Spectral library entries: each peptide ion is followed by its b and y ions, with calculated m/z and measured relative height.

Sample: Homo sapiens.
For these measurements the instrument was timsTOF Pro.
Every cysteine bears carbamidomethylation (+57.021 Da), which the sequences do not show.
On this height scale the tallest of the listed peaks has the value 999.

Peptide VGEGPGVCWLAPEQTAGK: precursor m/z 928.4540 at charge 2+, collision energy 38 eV
[
275.171,502 [y3]
376.219,633 [y4]
497.235,403 [b6]
504.278,862 [y5]
596.304,583 [b7]
730.373,999 [y7]
756.334,335 [b8]
801.410,627 [y8]
914.494,887 [y9]
942.414,161 [b9]
1055.498,341 [b10]
1100.573,472 [y10]
1126.535,856 [b11]
1260.604,403 [y11]
1352.630,273 [b13]
]

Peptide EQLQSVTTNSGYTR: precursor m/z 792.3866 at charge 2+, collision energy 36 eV
[
371.193,517 [b3]
439.230,447 [y3]
496.251,999 [y4]
499.251,508 [b4]
583.283,762 [y5]
586.283,526 [b5]
685.352,508 [b6]
697.326,605 [y6]
786.399,473 [b7]
798.374,526 [y7]
899.422,789 [y8]
998.490,622 [y9]
1085.522,570 [y10]
1088.522,447 [b10]
1213.581,79 [y11]
]

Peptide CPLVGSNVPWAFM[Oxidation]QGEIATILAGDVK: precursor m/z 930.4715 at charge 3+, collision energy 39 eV
[
371.175,321 [b3]
418.230,280 [y4]
470.243,642 [b4]
489.267,630 [y5]
602.351,327 [y6]
657.867,363 [y13 2+]
715.435,345 [y7]
728.340,369 [b7]
731.385,541 [y14 2+]
804.919,856 [y15 2+]
816.483,886 [y8]
827.408,999 [b8]
840.437,583 [y16 2+]
887.520,321 [y9]
924.461,315 [b9]
933.477,696 [y17 2+]
982.003,440 [y18 2+]
1000.604,619 [y10]
1110.540,208 [b10]
1129.646,327 [y11]
1181.577,220 [b11]
1186.668,333 [y12]
1314.726,303 [y13]
1328.646,196 [b12]
]

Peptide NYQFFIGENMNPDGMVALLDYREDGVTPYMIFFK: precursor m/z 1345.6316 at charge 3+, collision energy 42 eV
[
406.172,901 [b3]
700.309,999 [b5]
813.393,912 [b6]
940.948,543 [y15 2+]
999.457,727 [b8]
1145.606,619 [y9]
]

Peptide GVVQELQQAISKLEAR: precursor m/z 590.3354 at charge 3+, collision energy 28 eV
[
384.224,444 [b4]
508.298,563 [y9 2+]
513.267,428 [b5]
572.328,999 [y10 2+]
626.351,650 [b6]
628.870,912 [y11 2+]
693.391,452 [y12 2+]
703.410,571 [y6]
757.420,563 [y13 2+]
806.954,420 [y14 2+]
887.531,309 [y8]
1015.589,959 [y9]
]

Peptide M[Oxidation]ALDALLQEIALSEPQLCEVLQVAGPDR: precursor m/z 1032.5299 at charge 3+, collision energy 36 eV
[
515.257,999 [y5]
614.326,462 [y6]
631.312,990 [b6]
678.851,999 [y12 2+]
744.396,120 [b7]
791.406,333 [y14 2+]
855.468,351 [y8]
872.455,647 [b8]
1356.694,361 [y12]
]

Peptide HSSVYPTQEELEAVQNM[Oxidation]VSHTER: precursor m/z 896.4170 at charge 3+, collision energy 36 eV
[
225.098,294 [b2]
405.209,375 [y3]
411.199,410 [b4]
438.206,339 [y7 2+]
450.714,495 [b8 2+]
495.227,392 [y8 2+]
542.268,446 [y4]
574.262,999 [b5]
579.757,375 [b10 2+]
608.791,629 [y10 2+]
629.300,794 [y5]
644.309,482 [y11 2+]
671.315,495 [b6]
700.820,450 [b12 2+]
728.369,326 [y6]
736.339,326 [b13 2+]
875.404,388 [y7]
900.421,259 [b8]
989.447,290 [y8]
1029.464,58 [b9]
1057.495,263 [y18 2+]
1158.506,299 [b10]
1188.560,308 [y20 2+]
1216.574,116 [y10]
1232.076,406 [y21 2+]
1271.590,241 [b11]
1275.593,343 [y22 2+]
1287.611,187 [y11]
1400.633,187 [b12]
1471.670,219 [b13]
]

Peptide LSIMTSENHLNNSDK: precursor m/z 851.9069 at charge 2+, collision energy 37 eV
[
463.215,279 [y4]
577.258,999 [y5]
690.342,461 [y6]
941.444,384 [y8]
1013.472,461 [b9]
]

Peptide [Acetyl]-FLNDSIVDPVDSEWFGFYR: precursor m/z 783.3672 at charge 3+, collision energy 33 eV
[
966.444,836 [y16 2+]
1004.462,999 [y7]
1023.466,577 [y17 2+]
]

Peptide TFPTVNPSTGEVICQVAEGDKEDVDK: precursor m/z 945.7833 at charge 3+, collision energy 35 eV
[
249.123,735 [b2]
346.176,396 [b3]
447.224,151 [b4]
476.235,533 [y4]
546.292,579 [b5]
553.254,391 [y10 2+]
660.335,825 [b6]
733.373,47 [y6]
844.420,217 [b8]
905.421,306 [y8]
945.468,519 [b9]
945.941,245 [y17 2+]
996.465,231 [y18 2+]
1034.464,434 [y9]
1039.981,462 [y19 2+]
1088.507,999 [y20 2+]
1105.501,410 [y10]
1131.532,415 [b11]
1145.529,448 [y21 2+]
1195.063,297 [y22 2+]
1204.569,212 [y11]
1245.587,217 [y23 2+]
1294.113,608 [y24 2+]
1332.628,377 [y12]
]

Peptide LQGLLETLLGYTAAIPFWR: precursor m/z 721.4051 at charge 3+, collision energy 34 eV
[
361.198,48 [y2]
605.319,999 [y4]
654.382,539 [b6]
718.404,287 [y5]
789.441,699 [y6]
860.478,217 [y7]
868.514,265 [b8]
961.525,204 [y8]
1038.619,304 [b10]
1181.610,400 [y10]
]

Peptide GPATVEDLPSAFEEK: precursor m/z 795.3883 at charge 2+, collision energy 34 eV
[
276.155,473 [y2]
327.166,808 [b4]
426.235,999 [b5]
552.266,381 [y4]
555.277,717 [b6]
623.304,335 [y5]
670.304,631 [b7]
710.336,381 [y6]
783.388,552 [b8]
807.388,592 [y7]
880.441,315 [b9]
920.472,237 [y8]
1035.499,394 [y9]
1038.510,486 [b11]
1164.542,683 [y10]
1185.579,565 [b12]
1263.610,145 [y11]
1364.658,79 [y12]
]